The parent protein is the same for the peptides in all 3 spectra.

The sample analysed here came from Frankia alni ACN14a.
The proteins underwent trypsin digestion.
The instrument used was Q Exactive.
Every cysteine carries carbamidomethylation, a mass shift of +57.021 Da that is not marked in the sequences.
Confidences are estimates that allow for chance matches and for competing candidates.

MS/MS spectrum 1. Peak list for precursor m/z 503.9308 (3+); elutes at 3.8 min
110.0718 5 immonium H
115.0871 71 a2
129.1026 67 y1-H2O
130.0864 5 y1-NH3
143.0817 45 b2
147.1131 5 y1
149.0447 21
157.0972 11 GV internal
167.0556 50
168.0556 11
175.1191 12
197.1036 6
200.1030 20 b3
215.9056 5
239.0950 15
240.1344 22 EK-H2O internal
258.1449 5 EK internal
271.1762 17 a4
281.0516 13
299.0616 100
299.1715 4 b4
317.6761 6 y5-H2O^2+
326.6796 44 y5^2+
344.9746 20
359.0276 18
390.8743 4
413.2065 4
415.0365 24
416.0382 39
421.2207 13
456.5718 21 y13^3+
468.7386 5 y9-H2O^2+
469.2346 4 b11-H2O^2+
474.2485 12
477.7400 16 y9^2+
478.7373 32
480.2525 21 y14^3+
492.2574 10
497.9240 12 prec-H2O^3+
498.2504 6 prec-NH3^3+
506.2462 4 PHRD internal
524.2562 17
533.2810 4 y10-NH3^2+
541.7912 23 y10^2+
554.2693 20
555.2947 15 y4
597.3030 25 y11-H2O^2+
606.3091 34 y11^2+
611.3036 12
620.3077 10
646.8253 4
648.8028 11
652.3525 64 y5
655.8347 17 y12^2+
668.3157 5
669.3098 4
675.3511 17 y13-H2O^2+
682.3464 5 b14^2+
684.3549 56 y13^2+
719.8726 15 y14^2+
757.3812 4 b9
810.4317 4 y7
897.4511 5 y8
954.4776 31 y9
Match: AAGVEKGSGTPHRDK
Est. probability: 99%

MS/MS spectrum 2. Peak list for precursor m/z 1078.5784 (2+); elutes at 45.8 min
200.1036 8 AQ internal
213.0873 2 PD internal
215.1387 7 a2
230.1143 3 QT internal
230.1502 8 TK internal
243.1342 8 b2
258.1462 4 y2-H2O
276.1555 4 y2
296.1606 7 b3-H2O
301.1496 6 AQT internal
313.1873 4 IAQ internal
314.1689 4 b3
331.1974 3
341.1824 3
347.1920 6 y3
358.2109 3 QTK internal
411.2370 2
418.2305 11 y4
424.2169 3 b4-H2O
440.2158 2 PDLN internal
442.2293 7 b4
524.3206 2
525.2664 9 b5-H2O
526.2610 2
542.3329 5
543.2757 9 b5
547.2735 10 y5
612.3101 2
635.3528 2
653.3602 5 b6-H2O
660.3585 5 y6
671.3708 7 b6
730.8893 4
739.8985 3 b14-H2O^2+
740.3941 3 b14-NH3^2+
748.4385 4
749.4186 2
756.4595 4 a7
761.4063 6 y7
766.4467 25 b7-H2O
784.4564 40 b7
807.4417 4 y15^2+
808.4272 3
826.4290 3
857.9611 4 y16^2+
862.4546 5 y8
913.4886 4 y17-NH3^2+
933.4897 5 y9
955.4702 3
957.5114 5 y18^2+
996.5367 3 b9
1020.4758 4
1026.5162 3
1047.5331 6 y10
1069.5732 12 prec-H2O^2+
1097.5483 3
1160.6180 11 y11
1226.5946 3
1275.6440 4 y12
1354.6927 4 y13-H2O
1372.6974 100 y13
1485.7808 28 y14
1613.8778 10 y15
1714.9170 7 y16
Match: EIAQTKLPDLNATTIEAAEK
Est. probability: 99%

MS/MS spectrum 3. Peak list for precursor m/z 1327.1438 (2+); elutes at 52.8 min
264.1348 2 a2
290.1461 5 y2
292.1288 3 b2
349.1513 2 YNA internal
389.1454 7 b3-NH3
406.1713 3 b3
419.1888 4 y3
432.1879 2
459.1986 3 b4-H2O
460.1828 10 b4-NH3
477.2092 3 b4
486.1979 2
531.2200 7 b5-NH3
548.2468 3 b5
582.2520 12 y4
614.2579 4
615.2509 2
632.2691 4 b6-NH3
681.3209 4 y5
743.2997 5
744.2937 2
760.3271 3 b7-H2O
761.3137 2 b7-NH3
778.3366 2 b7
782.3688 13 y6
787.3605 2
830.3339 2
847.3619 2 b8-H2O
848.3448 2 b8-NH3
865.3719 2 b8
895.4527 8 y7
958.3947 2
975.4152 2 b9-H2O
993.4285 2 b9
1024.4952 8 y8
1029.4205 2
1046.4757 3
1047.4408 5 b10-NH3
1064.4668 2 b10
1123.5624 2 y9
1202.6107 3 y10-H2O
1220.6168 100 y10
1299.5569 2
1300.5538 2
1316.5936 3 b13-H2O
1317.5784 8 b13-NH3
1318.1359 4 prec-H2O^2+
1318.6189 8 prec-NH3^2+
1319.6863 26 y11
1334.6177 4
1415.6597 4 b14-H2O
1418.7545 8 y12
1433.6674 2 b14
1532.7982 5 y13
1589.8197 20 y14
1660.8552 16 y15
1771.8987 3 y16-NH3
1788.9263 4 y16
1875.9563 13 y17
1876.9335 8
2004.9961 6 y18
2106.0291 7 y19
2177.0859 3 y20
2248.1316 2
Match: QYNAATESQAGNVVPVEITVYEDR
Est. probability: 99%

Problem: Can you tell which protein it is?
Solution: Large ribosomal subunit protein uL11 (rplK, Q0RRT6).

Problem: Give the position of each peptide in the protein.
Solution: QYNAATESQAGNVVPVEITVYEDR (44-67), AAGVEKGSGTPHRDK (85-99), EIAQTKLPDLNATTIEAAEK (110-129).

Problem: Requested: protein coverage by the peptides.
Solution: The covered part amounts to 59 of 144 residues (41%).